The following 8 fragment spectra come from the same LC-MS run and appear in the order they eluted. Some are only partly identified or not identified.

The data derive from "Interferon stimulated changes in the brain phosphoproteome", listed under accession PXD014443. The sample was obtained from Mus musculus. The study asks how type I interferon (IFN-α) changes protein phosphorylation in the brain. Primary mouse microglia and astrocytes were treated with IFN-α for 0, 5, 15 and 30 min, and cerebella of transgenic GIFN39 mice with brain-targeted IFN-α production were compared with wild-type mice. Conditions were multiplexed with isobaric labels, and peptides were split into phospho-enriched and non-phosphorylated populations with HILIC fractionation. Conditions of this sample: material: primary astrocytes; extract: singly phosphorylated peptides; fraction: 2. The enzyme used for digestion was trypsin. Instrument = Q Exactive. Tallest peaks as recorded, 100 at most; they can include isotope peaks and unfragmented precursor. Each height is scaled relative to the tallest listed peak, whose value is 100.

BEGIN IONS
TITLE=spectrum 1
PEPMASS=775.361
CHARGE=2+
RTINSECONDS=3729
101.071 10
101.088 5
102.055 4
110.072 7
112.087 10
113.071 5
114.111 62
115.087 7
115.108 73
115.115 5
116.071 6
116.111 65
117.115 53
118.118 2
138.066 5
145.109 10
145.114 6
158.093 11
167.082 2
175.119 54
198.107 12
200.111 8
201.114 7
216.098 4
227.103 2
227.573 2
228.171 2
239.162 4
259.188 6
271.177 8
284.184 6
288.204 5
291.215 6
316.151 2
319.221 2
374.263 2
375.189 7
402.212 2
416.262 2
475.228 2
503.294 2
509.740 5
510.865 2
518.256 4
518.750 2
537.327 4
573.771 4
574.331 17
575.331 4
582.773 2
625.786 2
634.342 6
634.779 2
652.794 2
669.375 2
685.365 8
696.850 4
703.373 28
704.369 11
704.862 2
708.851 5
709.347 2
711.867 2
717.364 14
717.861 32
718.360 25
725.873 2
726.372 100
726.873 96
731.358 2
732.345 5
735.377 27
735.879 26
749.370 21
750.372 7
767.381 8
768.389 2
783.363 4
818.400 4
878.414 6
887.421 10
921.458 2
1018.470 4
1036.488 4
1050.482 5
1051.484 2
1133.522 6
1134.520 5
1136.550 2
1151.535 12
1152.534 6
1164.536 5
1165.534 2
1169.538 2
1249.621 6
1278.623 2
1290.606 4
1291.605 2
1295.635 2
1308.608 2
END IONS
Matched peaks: y1 +R at 175.119 | y2 +L at 288.204 | y3 +Q at 416.262 | y4 +S at 503.294 | y5 +A at 574.331 | y6 +E at 703.373 | y7 +D at 818.400 | y1-NH3 at 158.093 | y2-NH3 at 271.177 | y6-H2O at 685.365 | y8-H3PO4 at 887.421 | y9-H3PO4 at 1050.482 | y10-H3PO4 at 1151.535 | b4-H3PO4 at 634.342 | b5-H3PO4 at 749.370 | b5-H3PO4^2+ at 375.189 | b6-H3PO4 at 878.414 | b7-H3PO4^2+ at 475.228 | b8-H3PO4 at 1036.488 | b8-H3PO4^2+ at 518.750 | b9-H3PO4 at 1164.536 | b9-H3PO4^2+ at 582.773 | a2 at 374.263 | a3 at 537.327 | precursor-H3PO4^2+ at 726.372 | int(SQ) at 216.098 | immonium Q at 101.071 | immonium E at 102.055 | immonium R-NH3 at 112.087 | cleaved tag at 145.109 | reporter at 114.111 | reporter at 115.108 | reporter at 115.115 | reporter at 116.111 | reporter at 117.115 | reporter M+1 at 118.118 | y5 M+1 at 575.331 | precursor-H3PO4^2+ M+1 at 726.873 | b5-H3PO4 M+1 at 750.372 | y9-H3PO4 M+1 at 1051.484 | y10-H3PO4 M+1 at 1152.534 | b9-H3PO4 M+1 at 1165.534
Interpretation: (+144.10)-RTYS(+79.97)DEASQLR
Est. probability: 98%
Bonds covered: 7 of 10

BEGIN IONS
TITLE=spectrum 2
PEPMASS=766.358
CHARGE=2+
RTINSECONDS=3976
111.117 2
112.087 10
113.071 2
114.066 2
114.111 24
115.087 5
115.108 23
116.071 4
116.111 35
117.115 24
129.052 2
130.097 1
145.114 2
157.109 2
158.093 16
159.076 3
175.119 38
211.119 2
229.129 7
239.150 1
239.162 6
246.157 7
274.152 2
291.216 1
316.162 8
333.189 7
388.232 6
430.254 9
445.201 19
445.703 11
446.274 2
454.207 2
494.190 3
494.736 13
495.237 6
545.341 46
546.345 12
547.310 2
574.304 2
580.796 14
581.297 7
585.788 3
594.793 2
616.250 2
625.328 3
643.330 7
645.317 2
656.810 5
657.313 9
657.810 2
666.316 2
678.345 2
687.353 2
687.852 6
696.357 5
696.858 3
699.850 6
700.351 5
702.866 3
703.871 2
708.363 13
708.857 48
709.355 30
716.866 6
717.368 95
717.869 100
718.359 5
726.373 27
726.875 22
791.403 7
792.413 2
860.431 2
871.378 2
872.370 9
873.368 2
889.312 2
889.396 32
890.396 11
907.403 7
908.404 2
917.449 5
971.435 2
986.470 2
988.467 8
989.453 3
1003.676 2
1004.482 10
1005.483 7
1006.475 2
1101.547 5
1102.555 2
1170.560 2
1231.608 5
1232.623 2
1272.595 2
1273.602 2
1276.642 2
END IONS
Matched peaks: y1 +R at 175.119 | y2 +A at 246.157 | y3 +S at 333.189 | y4 +I at 446.274 | y5 +V at 545.341 | y7 +MD at 791.403 | b1 +(+144.10)-E at 274.152 | b2 +R at 430.254 | b4 +SG at 574.304 | b7^2+ +S(+79.97)MD at 494.190 | y1-H2O at 157.109 | y1-NH3 at 158.093 | y2-NH3 at 229.129 | y3-NH3 at 316.162 | y8-H3PO4 at 860.431 | y9-H3PO4 at 917.449 | y10-H3PO4 at 1004.482 | y11-H3PO4^2+ at 580.796 | b5-H3PO4 at 643.330 | b7-H3PO4 at 889.396 | b7-H3PO4^2+ at 445.201 | b8-H3PO4 at 988.467 | b8-H3PO4^2+ at 494.736 | b9-H3PO4 at 1101.547 | b10-H3PO4^2+ at 594.793 | precursor-H3PO4^2+ at 717.368 | int(SA) at 159.076 | immonium R-NH3 at 112.087 | reporter at 114.111 | reporter at 115.108 | reporter at 116.111 | reporter at 117.115 | b7-H3PO4^2+ M+1 at 445.703 | b8-H3PO4^2+ M+1 at 495.237 | y5 M+1 at 546.345 | y11-H3PO4^2+ M+1 at 581.297 | precursor-H3PO4^2+ M+1 at 717.869 | y7 M+1 at 792.413 | b7-H3PO4 M+1 at 890.396 | y10-H3PO4 M+1 at 1005.483 | b9-H3PO4 M+1 at 1102.555
Interpretation: (+144.10)-ERSGS(+79.97)MDVISAR
Est. probability: 98%
Bonds covered: 9 of 11
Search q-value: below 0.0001

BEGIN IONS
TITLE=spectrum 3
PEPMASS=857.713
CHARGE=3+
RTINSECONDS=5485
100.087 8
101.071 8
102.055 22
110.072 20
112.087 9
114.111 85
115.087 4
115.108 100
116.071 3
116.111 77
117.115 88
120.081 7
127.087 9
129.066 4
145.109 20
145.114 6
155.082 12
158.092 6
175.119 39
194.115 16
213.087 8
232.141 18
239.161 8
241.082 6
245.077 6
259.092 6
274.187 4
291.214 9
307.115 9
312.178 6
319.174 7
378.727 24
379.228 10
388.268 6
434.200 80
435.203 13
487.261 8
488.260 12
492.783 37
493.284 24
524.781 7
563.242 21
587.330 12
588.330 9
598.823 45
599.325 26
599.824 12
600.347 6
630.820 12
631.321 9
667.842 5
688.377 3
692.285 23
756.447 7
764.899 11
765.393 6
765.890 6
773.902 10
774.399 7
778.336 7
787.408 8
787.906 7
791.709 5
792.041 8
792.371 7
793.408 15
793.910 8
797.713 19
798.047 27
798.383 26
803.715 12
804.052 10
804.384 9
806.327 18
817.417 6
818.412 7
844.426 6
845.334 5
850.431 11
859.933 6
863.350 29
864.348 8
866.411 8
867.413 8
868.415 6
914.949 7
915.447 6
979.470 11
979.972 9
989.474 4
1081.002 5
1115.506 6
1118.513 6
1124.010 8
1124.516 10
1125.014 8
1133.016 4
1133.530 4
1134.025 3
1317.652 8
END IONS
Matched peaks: y1 +R at 175.119 | y9^2+ at 524.781 | y11^2+ +PD at 630.820 | b1 +(+144.10)-S at 232.141 | b2 +S at 319.174 | b3 +D at 434.200 | b4 +E at 563.242 | b5 +E at 692.285 | b6 +N at 806.327 | b7 +G at 863.350 | y1-NH3 at 158.092 | y5-CH4SO at 487.261 | y6-CH4SO at 600.347 | y7-CH4SO at 756.447 | y9-CH4SO^2+ at 492.783 | y11-CH4SO^2+ at 598.823 | b7-H2O at 845.334 | a6 at 778.336 | immonium E at 102.055 | immonium R-NH3 at 112.087 | cleaved tag at 145.109 | reporter at 114.111 | reporter at 115.108 | reporter at 116.111 | reporter at 117.115 | b3 M+1 at 435.203 | y9-CH4SO^2+ M+1 at 493.284 | y11-CH4SO^2+ M+1 at 599.325 | y11-CH4SO^2+ M+2 at 599.824 | y11^2+ M+1 at 631.321 | b7 M+1 at 864.348
Interpretation: (+144.10)-SSDEENGPPSS(+79.97)PDLDRIAASM(+15.99)R
Est. probability: 75%
Runners-up: (+144.10)-SSDEENGPPS(+79.97)SPDLDRIAASM(+15.99)R 25%

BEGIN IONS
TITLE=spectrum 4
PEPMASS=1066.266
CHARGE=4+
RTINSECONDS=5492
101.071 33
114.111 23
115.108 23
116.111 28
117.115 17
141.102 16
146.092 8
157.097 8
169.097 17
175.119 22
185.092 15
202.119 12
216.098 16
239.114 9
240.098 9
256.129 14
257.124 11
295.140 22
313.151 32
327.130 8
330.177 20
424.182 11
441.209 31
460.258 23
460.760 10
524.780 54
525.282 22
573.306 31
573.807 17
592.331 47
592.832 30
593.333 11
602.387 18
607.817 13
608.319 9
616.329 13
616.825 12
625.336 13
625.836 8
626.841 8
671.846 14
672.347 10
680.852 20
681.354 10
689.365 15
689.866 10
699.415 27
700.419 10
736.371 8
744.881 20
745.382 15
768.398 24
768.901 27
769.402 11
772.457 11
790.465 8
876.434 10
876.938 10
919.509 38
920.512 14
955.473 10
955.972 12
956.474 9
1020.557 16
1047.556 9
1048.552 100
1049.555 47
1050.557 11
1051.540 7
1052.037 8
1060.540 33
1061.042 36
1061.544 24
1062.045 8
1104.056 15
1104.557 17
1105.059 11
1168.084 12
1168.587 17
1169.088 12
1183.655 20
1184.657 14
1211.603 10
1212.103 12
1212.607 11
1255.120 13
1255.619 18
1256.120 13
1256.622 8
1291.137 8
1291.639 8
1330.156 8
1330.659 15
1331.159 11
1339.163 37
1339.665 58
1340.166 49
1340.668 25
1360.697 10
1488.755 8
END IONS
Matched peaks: y1 +R at 175.119 | y7 at 699.415 | y12 at 1183.655 | y12^2+ at 592.331 | b3 +(+144.10)-K(+144.10)AN at 602.387 | b5 +ST at 790.465 | b9^2+ at 616.329 | y16-H3PO4^2+ at 768.398 | y18-H3PO4^2+ at 876.434 | y20-H3PO4^2+ at 955.473 | y22-H3PO4^2+ at 1060.540 | y23-H3PO4^2+ at 1104.056 | y25-H3PO4^2+ at 1168.084 | y26-H3PO4^2+ at 1211.603 | y27-H3PO4^2+ at 1255.120 | y29-H3PO4^2+ at 1339.163 | b5-H2O at 772.457 | b9-NH3^2+ at 607.817 | b10-NH3^2+ at 671.846 | int(SGA) at 216.098 | int(PAS) at 256.129 | int(PSQ-H2O) at 295.140 | int(PSQ) at 313.151 | int(PSQQ) at 441.209 | immonium Q at 101.071 | reporter at 114.111 | reporter at 115.108 | reporter at 116.111 | reporter at 117.115 | y12^2+ M+1 at 592.832 | y12^2+ M+2 at 593.333 | b9-NH3^2+ M+1 at 608.319 | b9^2+ M+1 at 616.825 | b10-NH3^2+ M+1 at 672.347 | y7 M+1 at 700.419 | y16-H3PO4^2+ M+1 at 768.901 | y16-H3PO4^2+ M+2 at 769.402 | y18-H3PO4^2+ M+1 at 876.938 | y20-H3PO4^2+ M+1 at 955.972 | y20-H3PO4^2+ M+2 at 956.474 | y22-H3PO4^2+ M+1 at 1061.042 | y22-H3PO4^2+ M+2 at 1061.544 | y22-H3PO4^2+ M+3 at 1062.045 | y23-H3PO4^2+ M+1 at 1104.557 | y23-H3PO4^2+ M+2 at 1105.059 | y25-H3PO4^2+ M+1 at 1168.587 | y25-H3PO4^2+ M+2 at 1169.088 | y12 M+1 at 1184.657 | y26-H3PO4^2+ M+1 at 1212.103 | y26-H3PO4^2+ M+2 at 1212.607 | y27-H3PO4^2+ M+1 at 1255.619 | y27-H3PO4^2+ M+2 at 1256.120 | y27-H3PO4^2+ M+3 at 1256.622 | y29-H3PO4^2+ M+1 at 1339.665 | y29-H3PO4^2+ M+2 at 1340.166 | y29-H3PO4^2+ M+3 at 1340.668
Interpretation: (+144.10)-K(+144.10)ANSTQEPSQQPASSGASPLSASEGPES(+79.97)PGSSRPSVAGLR
Est. probability: 99%
Bonds covered: 6 of 39

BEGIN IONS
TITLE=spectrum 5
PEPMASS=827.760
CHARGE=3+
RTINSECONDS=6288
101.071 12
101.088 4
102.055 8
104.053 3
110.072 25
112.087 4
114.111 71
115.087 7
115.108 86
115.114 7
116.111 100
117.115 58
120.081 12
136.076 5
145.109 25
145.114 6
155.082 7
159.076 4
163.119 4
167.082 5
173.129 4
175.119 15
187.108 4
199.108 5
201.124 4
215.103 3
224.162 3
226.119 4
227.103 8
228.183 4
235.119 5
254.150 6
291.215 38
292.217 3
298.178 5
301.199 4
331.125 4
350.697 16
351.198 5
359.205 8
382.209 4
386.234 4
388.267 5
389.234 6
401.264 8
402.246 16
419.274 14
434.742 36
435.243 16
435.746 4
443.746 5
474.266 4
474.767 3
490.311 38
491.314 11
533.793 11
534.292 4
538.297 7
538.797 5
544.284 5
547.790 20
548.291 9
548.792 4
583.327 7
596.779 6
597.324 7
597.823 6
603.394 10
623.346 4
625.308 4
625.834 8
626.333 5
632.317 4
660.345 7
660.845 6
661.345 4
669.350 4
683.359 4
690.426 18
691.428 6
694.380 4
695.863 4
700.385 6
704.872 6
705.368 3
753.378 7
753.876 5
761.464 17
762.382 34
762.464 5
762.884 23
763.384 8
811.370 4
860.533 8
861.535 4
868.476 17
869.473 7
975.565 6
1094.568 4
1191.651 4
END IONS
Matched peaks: y1 +K(+144.10) at 291.215 | y2 +Q at 419.274 | y3 +A at 490.311 | y4 +I at 603.394 | y5 +S at 690.426 | y6 +A at 761.464 | y7 +V at 860.533 | y8 +D at 975.565 | b2 +(+144.10)-VD at 359.205 | b4 +NA at 544.284 | b5 +R at 700.385 | b5^2+ at 350.697 | b9^2+ at 596.779 | b14^2+ at 811.370 | y2-H2O at 401.264 | y2-NH3 at 402.246 | b5-NH3 at 683.359 | b7-H3PO4 at 868.476 | b7-H3PO4^2+ at 434.742 | b9-H3PO4 at 1094.568 | b9-H3PO4^2+ at 547.790 | b10-H3PO4^2+ at 597.324 | b11-H3PO4^2+ at 625.834 | b12-H3PO4^2+ at 669.350 | b13-H3PO4^2+ at 704.872 | b14-H3PO4^2+ at 762.382 | int(SA) at 159.076 | int(SI-CO) at 173.129 | int(DV-CO) at 187.108 | int(PE-CO) at 199.108 | int(SI) at 201.124 | int(DV) at 215.103 | int(PE) at 227.103 | int(GSAD) at 331.125 | immonium Q at 101.071 | immonium E at 102.055 | immonium R-NH3 at 112.087 | cleaved tag at 145.109 | reporter at 114.111 | reporter at 115.108 | reporter at 115.114 | reporter at 116.111 | reporter at 117.115 | y1 M+1 at 292.217 | b5^2+ M+1 at 351.198 | b7-H3PO4^2+ M+1 at 435.243 | b7-H3PO4^2+ M+2 at 435.746 | y3 M+1 at 491.314 | b9-H3PO4^2+ M+1 at 548.291 | b9-H3PO4^2+ M+2 at 548.792 | b10-H3PO4^2+ M+1 at 597.823 | b11-H3PO4^2+ M+1 at 626.333 | y5 M+1 at 691.428 | b13-H3PO4^2+ M+1 at 705.368 | y6 M+1 at 762.464 | b14-H3PO4^2+ M+1 at 762.884 | b14-H3PO4^2+ M+2 at 763.384 | y7 M+1 at 861.535 | b7-H3PO4 M+1 at 869.473
Interpretation: (+144.10)-VDNARVS(+79.97)PEVGSADVASIAQK(+144.10)
Est. probability: 99%
Bonds covered: 12 of 20
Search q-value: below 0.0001

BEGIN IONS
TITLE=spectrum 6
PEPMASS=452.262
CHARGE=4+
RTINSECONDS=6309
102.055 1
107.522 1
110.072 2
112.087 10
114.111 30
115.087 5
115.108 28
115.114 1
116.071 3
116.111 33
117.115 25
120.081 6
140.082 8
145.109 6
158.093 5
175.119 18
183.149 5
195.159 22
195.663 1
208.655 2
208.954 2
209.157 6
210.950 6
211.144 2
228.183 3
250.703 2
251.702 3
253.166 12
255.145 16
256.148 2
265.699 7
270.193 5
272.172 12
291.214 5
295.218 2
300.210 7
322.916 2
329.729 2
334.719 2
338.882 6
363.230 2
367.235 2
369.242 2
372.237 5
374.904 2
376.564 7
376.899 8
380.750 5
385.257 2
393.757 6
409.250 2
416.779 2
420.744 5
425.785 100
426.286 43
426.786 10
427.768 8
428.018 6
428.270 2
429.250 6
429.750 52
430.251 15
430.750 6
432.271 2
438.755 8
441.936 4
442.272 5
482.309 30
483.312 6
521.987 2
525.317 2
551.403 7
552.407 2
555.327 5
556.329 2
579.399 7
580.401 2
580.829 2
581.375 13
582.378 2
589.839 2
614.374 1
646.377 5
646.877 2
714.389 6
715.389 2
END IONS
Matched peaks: y1 +R at 175.119 | y2 +P at 272.172 | y3 +I at 385.257 | y4 +P at 482.309 | y5 +V at 581.375 | y6^2+ +R at 369.242 | y7^2+ +L at 425.785 | y10^2+ +SGD at 555.327 | b1^2+ +(+144.10)-K(+144.10) at 209.157 | b2^2+ +L at 265.699 | y1-NH3 at 158.093 | y2-NH3 at 255.145 | y11-H3PO4^2+ at 589.839 | y12-H3PO4^2+ at 646.377 | b3-H3PO4^2+ at 300.210 | b5-H3PO4^2+ at 372.237 | b6-H3PO4^2+ at 429.750 | precursor-H3PO4^4+ at 427.768 | int(PI-CO) at 183.149 | int(PI) at 211.144 | int(LR) at 270.193 | immonium R-NH3 at 112.087 | cleaved tag at 145.109 | reporter at 114.111 | reporter at 115.108 | reporter at 115.114 | reporter at 116.111 | reporter at 117.115 | y2-NH3 M+1 at 256.148 | y7^2+ M+1 at 426.286 | y7^2+ M+2 at 426.786 | precursor-H3PO4^4+ M+1 at 428.018 | precursor-H3PO4^4+ M+2 at 428.270 | b6-H3PO4^2+ M+1 at 430.251 | b6-H3PO4^2+ M+2 at 430.750 | y4 M+1 at 483.312 | y5 M+1 at 582.378 | y12-H3PO4^2+ M+1 at 646.877
Interpretation: (+144.10)-K(+144.10)LS(+79.97)SGDLRVPIPR
Est. probability: 95%
Bonds covered: 10 of 12
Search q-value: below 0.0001

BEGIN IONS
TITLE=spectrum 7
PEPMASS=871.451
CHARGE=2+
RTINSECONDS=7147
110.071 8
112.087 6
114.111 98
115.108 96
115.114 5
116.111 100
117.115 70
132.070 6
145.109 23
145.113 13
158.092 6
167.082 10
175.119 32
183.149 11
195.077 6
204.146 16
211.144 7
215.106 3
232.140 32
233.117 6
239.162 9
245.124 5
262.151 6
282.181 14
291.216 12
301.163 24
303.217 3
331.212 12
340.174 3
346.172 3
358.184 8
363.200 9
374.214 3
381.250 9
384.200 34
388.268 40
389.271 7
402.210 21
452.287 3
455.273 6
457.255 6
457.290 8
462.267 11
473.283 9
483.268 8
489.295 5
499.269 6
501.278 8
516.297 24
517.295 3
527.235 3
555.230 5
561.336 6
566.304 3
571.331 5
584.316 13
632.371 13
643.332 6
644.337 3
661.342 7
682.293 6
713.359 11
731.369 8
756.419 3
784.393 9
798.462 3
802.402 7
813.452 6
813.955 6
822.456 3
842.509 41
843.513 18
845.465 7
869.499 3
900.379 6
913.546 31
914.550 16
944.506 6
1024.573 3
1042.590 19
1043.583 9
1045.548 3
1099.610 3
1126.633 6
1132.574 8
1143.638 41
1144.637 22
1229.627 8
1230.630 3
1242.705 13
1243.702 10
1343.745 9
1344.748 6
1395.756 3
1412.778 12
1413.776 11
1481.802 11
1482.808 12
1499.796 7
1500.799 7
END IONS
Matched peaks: y1 +R at 175.119 | y2 +S at 262.151 | y3 +T at 363.200 | y4 +V at 462.267 | y5 +V at 561.336 | y6 +A at 632.371 | y8 +PI at 842.509 | y9 +A at 913.546 | y10 +E at 1042.590 | y11 +T at 1143.638 | y12 +V at 1242.705 | y13 +T at 1343.745 | b1 +(+144.10)-S at 232.140 | b7 at 900.379 | y1-NH3 at 158.092 | y2-NH3 at 245.124 | y3-NH3 at 346.172 | y10-H2O at 1024.573 | y14-H3PO4 at 1412.778 | b2-H3PO4 at 301.163 | b3-H3PO4 at 402.210 | b4-H3PO4 at 501.278 | b5-H2O at 682.293 | b6-H3PO4 at 731.369 | b7-H3PO4 at 802.402 | a1 at 204.146 | precursor-H3PO4^2+ at 822.456 | int(PI-CO) at 183.149 | int(PI) at 211.144 | int(API) at 282.181 | int(PIAV) at 381.250 | immonium R-NH3 at 112.087 | cleaved tag at 145.109 | reporter at 114.111 | reporter at 115.108 | reporter at 115.114 | reporter at 116.111 | reporter at 117.115 | y8 M+1 at 843.513 | y9 M+1 at 914.550 | y11 M+1 at 1144.637 | y12 M+1 at 1243.702 | y13 M+1 at 1344.748 | y14-H3PO4 M+1 at 1413.776
Interpretation: (+144.10)-SS(+79.97)TVTEAPIAVVTSR
Est. probability: 90%
Runners-up: (+144.10)-SST(+79.97)VTEAPIAVVTSR 5%
Bonds covered: 13 of 14
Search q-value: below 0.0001

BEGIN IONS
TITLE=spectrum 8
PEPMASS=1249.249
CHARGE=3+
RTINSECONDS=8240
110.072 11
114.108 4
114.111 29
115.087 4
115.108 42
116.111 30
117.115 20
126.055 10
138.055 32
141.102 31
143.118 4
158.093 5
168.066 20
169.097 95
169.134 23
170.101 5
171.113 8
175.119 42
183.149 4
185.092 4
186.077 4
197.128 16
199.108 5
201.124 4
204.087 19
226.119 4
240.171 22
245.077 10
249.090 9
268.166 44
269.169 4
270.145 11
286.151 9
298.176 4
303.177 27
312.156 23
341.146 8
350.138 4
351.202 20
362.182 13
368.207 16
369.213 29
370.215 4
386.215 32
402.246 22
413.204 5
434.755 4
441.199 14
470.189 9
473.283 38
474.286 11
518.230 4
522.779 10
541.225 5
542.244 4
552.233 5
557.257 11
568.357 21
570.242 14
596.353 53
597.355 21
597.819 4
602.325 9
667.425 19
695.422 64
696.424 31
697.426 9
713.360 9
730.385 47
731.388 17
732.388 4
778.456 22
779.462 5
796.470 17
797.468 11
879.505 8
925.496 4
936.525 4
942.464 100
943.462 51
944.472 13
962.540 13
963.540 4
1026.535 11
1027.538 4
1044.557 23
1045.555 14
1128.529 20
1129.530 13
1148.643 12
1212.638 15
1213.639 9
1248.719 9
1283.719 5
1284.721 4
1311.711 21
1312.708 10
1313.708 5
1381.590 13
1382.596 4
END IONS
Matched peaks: y1 +R at 175.119 | y2 +Q at 303.177 | y3 +V at 402.246 | y4 +A at 473.283 | y5 +E at 602.325 | y6 +Q at 730.385 | y8 +PD at 942.464 | y10 +GE at 1128.529 | b3 +(+144.10)-GPS at 386.215 | b5 +PL at 596.353 | b6 +V at 695.422 | b7 +T at 796.470 | b9 +M(+15.99)T at 1044.557 | b11 +PA at 1212.638 | b12 +V at 1311.711 | y1-NH3 at 158.093 | y2-NH3 at 286.151 | y6-NH3 at 713.360 | b3-H2O at 368.207 | b7-H2O at 778.456 | b8-CH4SO at 879.505 | b8-H2O at 925.496 | b9-H2O at 1026.535 | b11-CH4SO at 1148.643 | a5 at 568.357 | a6 at 667.425 | a12 at 1283.719 | int(PA-CO) at 141.102 | int(AV-CO) at 143.118 | int(PA) at 169.097 | int(VP-CO) at 169.134 | int(AV) at 171.113 | int(PS) at 185.092 | int(VP) at 197.128 | int(TP) at 199.108 | int(VT) at 201.124 | int(DE) at 245.077 | int(TM(+15.99)) at 249.090 | int(PAV) at 268.166 | int(TPA) at 270.145 | int(SPL) at 298.176 | int(PVD) at 312.156 | int(PDQ) at 341.146 | int(TM(+15.99)T) at 350.138 | int(TPAV) at 369.213 | int(TPVD) at 413.204 | int(PVDE) at 441.199 | int(EPDQ) at 470.189 | int(PDQEA) at 541.225 | int(PVDEE) at 570.242 | reporter at 114.108 | reporter at 114.111 | reporter at 115.108 | reporter at 116.111 | reporter at 117.115 | int(PA) M+1 at 170.101 | int(PAV) M+1 at 269.169 | int(TPAV) M+1 at 370.215 | y4 M+1 at 474.286 | b5 M+1 at 597.355 | b6 M+1 at 696.424 | b6 M+2 at 697.426 | y6 M+1 at 731.388 | y6 M+2 at 732.388 | b7-H2O M+1 at 779.462 | b7 M+1 at 797.468 | y8 M+1 at 943.462 | y8 M+2 at 944.472 | b9-H2O M+1 at 1027.538 | b9 M+1 at 1045.555 | y10 M+1 at 1129.530 | b11 M+1 at 1213.639 | a12 M+1 at 1284.721 | b12 M+1 at 1312.708 | b12 M+2 at 1313.708
Interpretation: (+144.10)-GPSPLVTM(+15.99)TPAVPAVTPVDEESS(+79.97)DGEPDQEAVQR
Est. probability: 30%
Runners-up: (+144.10)-GPSPLVTM(+15.99)TPAVPAVTPVDEES(+79.97)SDGEPDQEAVQR 30%; (+144.10)-GPSPLVTM(+15.99)TPAVPAVT(+79.97)PVDEESSDGEPDQEAVQR 30%